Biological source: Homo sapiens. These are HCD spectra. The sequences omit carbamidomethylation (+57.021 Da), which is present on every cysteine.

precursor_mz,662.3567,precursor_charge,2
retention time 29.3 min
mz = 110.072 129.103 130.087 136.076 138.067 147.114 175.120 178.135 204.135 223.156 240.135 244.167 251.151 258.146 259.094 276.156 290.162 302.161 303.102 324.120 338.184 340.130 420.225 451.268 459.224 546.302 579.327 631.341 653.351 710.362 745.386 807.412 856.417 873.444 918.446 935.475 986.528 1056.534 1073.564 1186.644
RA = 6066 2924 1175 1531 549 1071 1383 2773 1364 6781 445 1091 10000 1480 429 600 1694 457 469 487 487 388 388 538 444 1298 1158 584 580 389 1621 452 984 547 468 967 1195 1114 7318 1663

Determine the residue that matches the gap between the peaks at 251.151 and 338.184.
Observed 87.033, residue mass 87.032, matched to serine (S).

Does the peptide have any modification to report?
None to report.

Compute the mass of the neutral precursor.
It is 1322.699 Da, since (m/z − 1.00728) × 2 gives that value.

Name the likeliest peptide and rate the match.
HLSLQNNQLEK - firm

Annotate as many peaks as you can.
147.114 (y1+) | 276.156 (y2+) | 631.341 (y5+) | 745.386 (y6+) | 873.444 (y7+) | 986.528 (y8+) | 1073.564 (y9+) | 1186.644 (y10+) | 251.151 (b2+) | 338.184 (b3+) | 451.268 (b4+) | 579.327 (b5+) | 807.412 (b7+) | 935.475 (b8+) | 129.103 (y1-H2O+) | 130.087 (y1-NH3+) | 258.146 (y2-H2O+) | 856.417 (y7-NH3+) | 1056.534 (y9-NH3+) | 918.446 (b8-NH3+) | 223.156 (a2+) | 653.351 (p-H2O++) | 110.072 (imm. H)